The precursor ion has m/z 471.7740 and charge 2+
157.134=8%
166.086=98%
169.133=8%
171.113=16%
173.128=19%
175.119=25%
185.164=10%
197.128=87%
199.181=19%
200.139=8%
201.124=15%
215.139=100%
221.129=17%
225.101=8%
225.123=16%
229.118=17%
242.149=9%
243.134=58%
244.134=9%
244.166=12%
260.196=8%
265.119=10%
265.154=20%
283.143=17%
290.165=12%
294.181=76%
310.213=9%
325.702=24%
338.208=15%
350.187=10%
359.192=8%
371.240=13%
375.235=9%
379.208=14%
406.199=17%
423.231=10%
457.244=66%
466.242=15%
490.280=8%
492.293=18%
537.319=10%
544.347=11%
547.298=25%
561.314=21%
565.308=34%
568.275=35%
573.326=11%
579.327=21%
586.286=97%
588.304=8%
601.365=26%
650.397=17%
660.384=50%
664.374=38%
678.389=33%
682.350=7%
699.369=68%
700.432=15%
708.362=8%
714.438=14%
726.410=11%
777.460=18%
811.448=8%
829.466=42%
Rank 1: IGAIHSVVF
ID confidence: 0.99
Formula: C45H71N11O11 | Mass error: -0.0 ppm | Cleavage: one end was not made by the enzyme | Residues whose order the peaks leave open: none
Explained peaks: 166.086 y1+; 171.113 b2+; 242.149 b3+; 265.154 y2+; 290.165 b6++; 379.208 int(GAIH); 423.231 int(HSVV); 492.293 b5+; 561.314 b6-H2O+; 579.327 b6+; 588.304 y5+; 650.397 a7+; 660.384 b7-H2O+; 678.389 b7+; 777.460 b8+; 811.448 y8-H2O+; 829.466 y8+

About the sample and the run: Taxon: Aquifex aeolicus. Sample conditions: strain: VF5; material: cells; medium: SME mineral medium with thiosulfate under H2/CO2; time: late exponential phase; extract: total protein extract (5% SDS), S-Trap digestion. The peptides come from proteins digested with trypsin. The mass spectrometer used was Q Exactive, with HCD as the fragmentation method.